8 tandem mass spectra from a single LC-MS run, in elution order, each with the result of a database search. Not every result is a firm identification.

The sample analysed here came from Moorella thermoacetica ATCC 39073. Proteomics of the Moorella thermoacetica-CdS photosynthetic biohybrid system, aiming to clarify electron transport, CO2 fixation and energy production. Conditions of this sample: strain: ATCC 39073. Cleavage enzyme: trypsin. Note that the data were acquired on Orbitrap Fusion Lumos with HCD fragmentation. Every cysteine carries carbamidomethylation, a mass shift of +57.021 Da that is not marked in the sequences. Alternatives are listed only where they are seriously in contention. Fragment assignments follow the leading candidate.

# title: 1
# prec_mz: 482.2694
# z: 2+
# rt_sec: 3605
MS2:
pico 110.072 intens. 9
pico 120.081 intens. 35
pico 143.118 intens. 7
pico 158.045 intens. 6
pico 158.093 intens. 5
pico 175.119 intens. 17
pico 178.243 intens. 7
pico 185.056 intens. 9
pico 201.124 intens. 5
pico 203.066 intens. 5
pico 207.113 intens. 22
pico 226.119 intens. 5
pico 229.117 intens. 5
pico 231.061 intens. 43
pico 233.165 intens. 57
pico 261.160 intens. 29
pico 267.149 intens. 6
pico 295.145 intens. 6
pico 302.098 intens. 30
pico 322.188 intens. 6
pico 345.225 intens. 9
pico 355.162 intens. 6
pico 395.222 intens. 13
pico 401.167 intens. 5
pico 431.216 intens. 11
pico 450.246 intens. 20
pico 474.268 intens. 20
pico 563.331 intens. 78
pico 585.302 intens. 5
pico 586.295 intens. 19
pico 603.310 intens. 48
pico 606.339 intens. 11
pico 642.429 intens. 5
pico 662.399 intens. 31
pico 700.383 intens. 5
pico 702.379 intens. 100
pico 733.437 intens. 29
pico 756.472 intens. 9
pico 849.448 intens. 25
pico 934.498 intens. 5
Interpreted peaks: 175.119 y(1)+, 345.225 y(3)+, 474.268 y(4)+, 603.310 y(5)+, 702.379 y(6)+, 849.448 y(7)+, 261.160 b(2)+, 158.093 y(1)-NH3+, 585.302 y(5)-H2O+, 233.165 a(2)+, 201.124 internal VE-CO, 229.117 internal VE, 120.081 immonium F
Peptide call: LFVEELGR selected as M+1 (99%)
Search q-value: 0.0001 | Neutral mass: 962.524 Da (M+1 peak)

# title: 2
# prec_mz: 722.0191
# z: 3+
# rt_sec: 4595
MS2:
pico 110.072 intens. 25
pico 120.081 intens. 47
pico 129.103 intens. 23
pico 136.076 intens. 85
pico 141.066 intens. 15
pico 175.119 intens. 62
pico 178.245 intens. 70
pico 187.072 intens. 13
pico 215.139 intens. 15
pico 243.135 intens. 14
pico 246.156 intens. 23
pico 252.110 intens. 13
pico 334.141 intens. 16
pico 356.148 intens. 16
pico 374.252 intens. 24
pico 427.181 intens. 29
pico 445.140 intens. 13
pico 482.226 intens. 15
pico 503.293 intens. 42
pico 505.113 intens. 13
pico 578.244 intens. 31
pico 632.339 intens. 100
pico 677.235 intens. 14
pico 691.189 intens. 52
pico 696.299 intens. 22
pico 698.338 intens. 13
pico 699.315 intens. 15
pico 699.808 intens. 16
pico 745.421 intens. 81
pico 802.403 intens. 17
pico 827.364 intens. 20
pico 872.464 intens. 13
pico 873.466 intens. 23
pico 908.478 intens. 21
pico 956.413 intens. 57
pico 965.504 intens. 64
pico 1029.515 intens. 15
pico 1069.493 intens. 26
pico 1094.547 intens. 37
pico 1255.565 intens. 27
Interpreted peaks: 175.119 y(1)+, 374.252 y(3)+, 503.293 y(4)+, 632.339 y(5)+, 745.421 y(6)+, 908.478 y(7)+, 965.504 y(8)+, 1094.547 y(9)+, 187.072 b(2)+, 334.141 b(3)+, 827.364 b(7)+, 956.413 b(8)+, 1069.493 b(9)+, 1255.565 b(11)+, 215.139 internal EI-CO, 243.135 internal EI, 252.110 internal NH, 110.072 immonium H, 120.081 immonium F, 136.076 immonium Y
Peptide call: ADFINHEEIEGYLEEAKR selected as M+1 (99%)
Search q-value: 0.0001 | Neutral mass: 2163.035 Da (M+1 peak)

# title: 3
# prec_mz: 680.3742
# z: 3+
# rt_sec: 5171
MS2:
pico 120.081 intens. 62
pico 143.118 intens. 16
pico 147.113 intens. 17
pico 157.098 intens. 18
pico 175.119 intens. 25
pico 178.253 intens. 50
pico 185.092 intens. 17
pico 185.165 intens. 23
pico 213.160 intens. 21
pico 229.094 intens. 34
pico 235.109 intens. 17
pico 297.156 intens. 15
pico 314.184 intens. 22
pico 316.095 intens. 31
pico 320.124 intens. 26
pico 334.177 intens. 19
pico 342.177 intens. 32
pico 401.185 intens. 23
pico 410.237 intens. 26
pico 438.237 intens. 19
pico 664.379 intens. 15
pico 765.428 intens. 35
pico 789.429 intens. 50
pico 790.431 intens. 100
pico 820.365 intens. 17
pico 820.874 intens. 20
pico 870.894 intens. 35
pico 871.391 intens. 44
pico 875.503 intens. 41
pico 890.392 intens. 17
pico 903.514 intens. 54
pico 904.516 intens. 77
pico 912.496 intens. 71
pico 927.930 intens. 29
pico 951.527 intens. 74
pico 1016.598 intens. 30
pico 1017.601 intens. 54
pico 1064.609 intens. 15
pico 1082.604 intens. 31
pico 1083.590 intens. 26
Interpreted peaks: 147.113 y(1)+, 951.527 y(8)+, 1064.609 y(9)+, 320.124 b(3)+, 120.081 immonium F
Peptide call: GDFLGGTVQVIPHITNEIK selected as M+1 (60%); alternatively anything else (40%)
Neutral mass: 2038.101 Da (M+1 peak)

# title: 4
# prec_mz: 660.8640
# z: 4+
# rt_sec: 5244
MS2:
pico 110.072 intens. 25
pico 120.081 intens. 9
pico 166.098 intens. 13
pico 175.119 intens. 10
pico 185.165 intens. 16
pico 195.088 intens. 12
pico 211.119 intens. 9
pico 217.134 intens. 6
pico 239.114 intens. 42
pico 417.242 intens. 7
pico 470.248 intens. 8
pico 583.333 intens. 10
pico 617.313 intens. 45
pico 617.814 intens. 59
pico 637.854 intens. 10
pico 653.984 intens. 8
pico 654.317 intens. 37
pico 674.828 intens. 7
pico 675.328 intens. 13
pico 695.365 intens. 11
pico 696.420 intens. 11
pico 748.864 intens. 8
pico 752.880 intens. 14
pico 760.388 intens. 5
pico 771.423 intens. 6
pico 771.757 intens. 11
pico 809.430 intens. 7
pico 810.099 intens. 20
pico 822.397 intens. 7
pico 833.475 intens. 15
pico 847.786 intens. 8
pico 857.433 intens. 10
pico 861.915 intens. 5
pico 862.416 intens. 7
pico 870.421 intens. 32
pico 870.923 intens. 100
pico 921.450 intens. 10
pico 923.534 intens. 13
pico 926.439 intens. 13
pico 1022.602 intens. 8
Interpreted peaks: 175.119 y(1)+, 470.248 y(4)+, 583.333 y(5)+, 696.420 y(6)+, 833.475 y(7)+, 417.242 y(7)++, 637.854 y(12)++, 695.365 y(13)++, 752.880 y(14)++, 809.430 y(15)++, 771.423 y(21)+++, 923.534 b(8)+, 1022.602 b(9)+, 185.165 a(2)+, 110.072 immonium H, 771.757 y(21)+++ M+1
Peptide call: VLDTRPQLVIDDGGDLVHLLHTGR selected as M+1 (90%)
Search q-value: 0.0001 | Neutral mass: 2639.427 Da (M+1 peak)

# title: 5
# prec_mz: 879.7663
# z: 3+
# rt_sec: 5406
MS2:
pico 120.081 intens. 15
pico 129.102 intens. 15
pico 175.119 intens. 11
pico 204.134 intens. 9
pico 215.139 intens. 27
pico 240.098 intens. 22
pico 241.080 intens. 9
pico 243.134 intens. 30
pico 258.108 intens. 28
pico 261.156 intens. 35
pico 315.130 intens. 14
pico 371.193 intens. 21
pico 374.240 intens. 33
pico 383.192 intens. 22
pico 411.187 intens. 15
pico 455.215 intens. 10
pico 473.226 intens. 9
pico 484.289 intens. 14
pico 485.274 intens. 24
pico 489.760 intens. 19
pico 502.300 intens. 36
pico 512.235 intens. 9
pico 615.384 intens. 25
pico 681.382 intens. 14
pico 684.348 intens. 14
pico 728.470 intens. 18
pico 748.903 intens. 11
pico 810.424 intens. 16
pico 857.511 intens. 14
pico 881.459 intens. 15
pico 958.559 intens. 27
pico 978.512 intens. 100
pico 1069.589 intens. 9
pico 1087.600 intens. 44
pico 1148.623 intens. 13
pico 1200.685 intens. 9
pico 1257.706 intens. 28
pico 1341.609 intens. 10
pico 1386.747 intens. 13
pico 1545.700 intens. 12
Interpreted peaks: 175.119 y(1)+, 681.382 y(6)+, 810.424 y(7)+, 881.459 y(8)+, 978.512 y(9)+, 489.760 y(9)++, 1148.623 y(11)+, 684.348 b(6)+, 1341.609 b(12)+, 1545.700 b(14)+, 315.130 internal AEN, 120.081 immonium F
Peptide call: GYNVLHPMGWDAFGLPAENAAIHR selected as M+1 (90%)
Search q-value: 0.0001 | Neutral mass: 2636.277 Da (M+1 peak)

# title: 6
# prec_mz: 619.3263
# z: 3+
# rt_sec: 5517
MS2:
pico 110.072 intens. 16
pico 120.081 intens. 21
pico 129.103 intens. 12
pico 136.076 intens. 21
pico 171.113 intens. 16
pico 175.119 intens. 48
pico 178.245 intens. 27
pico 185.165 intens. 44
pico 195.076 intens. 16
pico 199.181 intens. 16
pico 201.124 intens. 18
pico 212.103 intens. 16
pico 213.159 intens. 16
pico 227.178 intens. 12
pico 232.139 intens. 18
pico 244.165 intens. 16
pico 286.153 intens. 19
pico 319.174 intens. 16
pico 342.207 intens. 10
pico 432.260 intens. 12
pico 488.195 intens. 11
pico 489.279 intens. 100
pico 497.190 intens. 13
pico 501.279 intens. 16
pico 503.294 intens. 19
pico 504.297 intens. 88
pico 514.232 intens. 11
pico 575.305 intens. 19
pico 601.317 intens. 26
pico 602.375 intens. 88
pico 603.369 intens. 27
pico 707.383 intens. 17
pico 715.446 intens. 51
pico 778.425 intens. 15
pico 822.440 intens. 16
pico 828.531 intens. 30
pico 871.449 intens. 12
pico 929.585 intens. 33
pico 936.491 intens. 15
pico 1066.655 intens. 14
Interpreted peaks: 175.119 y(1)+, 319.174 y(3)+, 432.260 y(4)+, 489.279 y(5)+, 715.446 y(7)+, 828.531 y(8)+, 929.585 y(9)+, 1066.655 y(10)+, 822.440 y(14)++, 212.103 b(2)+, 514.232 b(8)++, 195.076 b(2)-NH3+, 110.072 immonium H, 136.076 immonium Y
Peptide call: NPNNWYHTLILGLGSR selected as M+1 (99%)
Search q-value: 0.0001 | Neutral mass: 1854.957 Da (M+1 peak)

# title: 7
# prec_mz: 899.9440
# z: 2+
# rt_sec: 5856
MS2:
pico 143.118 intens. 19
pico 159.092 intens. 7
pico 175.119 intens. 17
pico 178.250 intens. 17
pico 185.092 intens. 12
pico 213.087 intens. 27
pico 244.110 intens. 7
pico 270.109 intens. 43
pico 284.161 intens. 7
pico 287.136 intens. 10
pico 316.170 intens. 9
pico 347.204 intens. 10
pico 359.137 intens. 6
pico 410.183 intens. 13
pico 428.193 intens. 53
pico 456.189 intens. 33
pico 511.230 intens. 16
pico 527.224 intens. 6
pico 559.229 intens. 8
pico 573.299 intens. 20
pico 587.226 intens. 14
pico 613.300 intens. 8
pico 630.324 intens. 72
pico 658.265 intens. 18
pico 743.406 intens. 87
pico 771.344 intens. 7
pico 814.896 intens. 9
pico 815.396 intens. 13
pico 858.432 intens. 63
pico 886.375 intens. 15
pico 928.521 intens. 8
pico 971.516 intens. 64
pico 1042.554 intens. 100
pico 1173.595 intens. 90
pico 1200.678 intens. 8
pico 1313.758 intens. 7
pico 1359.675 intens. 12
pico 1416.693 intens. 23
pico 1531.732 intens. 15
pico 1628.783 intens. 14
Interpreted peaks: 175.119 y(1)+, 347.204 y(3)+, 573.299 y(5)+, 630.324 y(6)+, 743.406 y(7)+, 858.432 y(8)+, 971.516 y(9)+, 1042.554 y(10)+, 1173.595 y(11)+, 1359.675 y(12)+, 1416.693 y(13)+, 1531.732 y(14)+, 1628.783 y(15)+, 814.896 y(15)++, 613.300 y(6)-NH3+, 143.118 a(2)+, 185.092 internal PD-CO, 213.087 internal PD, 244.110 internal GW, 270.109 internal PDG, 316.170 internal MAL, 359.137 internal DGW, 456.189 internal PDGW, 587.226 internal PDGWM, 658.265 internal PDGWMA, 159.092 immonium W, 815.396 y(15)++ M+1
Peptide call: AVPDGWMALDIGPETAR (99%)
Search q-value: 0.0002 | Neutral mass: 1797.873 Da | Termini: one end was not made by the enzyme

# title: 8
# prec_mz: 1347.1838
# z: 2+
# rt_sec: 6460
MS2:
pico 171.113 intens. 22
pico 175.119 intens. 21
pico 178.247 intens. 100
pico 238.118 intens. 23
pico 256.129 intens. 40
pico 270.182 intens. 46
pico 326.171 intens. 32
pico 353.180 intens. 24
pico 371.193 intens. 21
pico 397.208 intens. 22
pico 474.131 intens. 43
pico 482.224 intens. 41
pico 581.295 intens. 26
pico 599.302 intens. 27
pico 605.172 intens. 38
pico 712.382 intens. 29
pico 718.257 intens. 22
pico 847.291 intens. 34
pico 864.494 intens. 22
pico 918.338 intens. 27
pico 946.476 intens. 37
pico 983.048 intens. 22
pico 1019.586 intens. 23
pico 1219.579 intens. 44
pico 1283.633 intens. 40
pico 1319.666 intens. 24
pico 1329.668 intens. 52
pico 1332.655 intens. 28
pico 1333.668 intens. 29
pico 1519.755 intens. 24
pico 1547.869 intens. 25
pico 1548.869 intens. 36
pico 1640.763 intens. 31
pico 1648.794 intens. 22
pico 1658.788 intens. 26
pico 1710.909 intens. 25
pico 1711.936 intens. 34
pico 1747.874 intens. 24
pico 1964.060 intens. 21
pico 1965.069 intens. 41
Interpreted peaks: 175.119 y(1)+, 1219.579 y(10)+, 1332.655 y(11)+, 712.382 b(7)+, 946.476 b(9)+, 256.129 b(3)-H2O+, 1333.668 y(11)+ M+1
Peptide call: ATTLPLDAYVESVIGTDAFYNYIR selected as M+1 (60%); alternatively anything else (40%)
Neutral mass: 2692.353 Da (M+1 peak)